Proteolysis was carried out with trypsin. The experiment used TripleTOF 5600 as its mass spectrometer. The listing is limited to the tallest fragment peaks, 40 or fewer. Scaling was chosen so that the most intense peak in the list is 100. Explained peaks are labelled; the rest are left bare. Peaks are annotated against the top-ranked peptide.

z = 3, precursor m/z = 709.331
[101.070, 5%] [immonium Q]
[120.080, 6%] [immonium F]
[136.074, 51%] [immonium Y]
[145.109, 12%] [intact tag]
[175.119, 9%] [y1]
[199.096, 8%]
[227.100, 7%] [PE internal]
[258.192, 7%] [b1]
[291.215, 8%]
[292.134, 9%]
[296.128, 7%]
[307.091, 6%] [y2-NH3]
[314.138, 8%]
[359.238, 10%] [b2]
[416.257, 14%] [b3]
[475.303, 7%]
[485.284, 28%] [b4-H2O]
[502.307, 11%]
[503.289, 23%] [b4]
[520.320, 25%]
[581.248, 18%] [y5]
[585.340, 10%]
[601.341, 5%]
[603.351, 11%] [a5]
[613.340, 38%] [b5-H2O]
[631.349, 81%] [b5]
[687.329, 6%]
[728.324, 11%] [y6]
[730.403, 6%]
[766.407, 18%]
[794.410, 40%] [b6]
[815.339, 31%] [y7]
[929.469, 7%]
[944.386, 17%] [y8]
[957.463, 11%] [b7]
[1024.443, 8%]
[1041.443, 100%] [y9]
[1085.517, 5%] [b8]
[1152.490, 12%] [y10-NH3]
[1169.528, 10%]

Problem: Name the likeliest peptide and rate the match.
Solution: (itraq4)-LTGSQYYQPESFGSLC(mmts)R, high

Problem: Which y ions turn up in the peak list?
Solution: y1, y5, y6, y7, y8 and y9.

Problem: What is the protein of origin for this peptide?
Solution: CsoS2 (csoS2, Q9X5Z2), residues 389 to 405; number of other genes with the same peptide: 1.